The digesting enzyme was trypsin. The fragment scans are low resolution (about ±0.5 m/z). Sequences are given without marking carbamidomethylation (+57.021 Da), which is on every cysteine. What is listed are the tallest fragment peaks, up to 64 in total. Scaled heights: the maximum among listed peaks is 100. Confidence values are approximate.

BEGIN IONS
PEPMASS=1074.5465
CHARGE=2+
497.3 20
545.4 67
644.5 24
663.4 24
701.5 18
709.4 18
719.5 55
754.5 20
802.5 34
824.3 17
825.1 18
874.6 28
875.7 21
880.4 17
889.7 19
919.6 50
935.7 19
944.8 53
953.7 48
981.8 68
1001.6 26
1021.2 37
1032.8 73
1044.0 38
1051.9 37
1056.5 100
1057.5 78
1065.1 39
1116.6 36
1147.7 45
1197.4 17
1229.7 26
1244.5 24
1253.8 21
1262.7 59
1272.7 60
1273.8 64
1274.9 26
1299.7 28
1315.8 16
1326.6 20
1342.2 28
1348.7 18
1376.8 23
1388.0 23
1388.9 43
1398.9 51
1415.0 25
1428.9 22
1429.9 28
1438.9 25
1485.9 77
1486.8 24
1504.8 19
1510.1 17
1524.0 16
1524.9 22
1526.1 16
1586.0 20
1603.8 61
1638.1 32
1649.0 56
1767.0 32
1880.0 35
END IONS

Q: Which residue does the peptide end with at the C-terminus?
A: K (lysine).

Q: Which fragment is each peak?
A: 545.4 (y4), 644.5 (y5), 919.6 (y7), 1032.8 (y8), 1147.7 (y9), 1262.7 (y10), 1398.9 (y11), 1485.9 (y12), 1649.0 (y13), 825.1 (y13(2+)), 889.7 (y14(2+)), 953.7 (y15(2+)), 663.4 (b5), 1001.6 (b8), 1116.6 (b9), 1229.7 (b10), 1376.8 (b11), 1504.8 (b12), 1603.8 (b13), 802.5 (b13(2+)), 1767.0 (b14), 1880.0 (b15), 754.5 (y6-H2O), 1348.7 (a11), 1065.1 (parent-H2O(2+)), 1486.8 (y12 isotope)

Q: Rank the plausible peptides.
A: LEQEYSK(+8)DDIFQVYLNK(+8) (99%)

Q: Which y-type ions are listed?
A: y4, y5, y7, y8, y9, y10, y11, y12, y13, y14 and y15.

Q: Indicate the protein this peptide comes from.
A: Penicillin binding protein 2 (pbpB, A0A0H3KCS5), residues 178 to 194.

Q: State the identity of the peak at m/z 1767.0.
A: m/z 1767.0, ion b14, the first 14 residues (LEQEYSKDDIFQVY), charge 1+.

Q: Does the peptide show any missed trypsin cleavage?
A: No missed sites.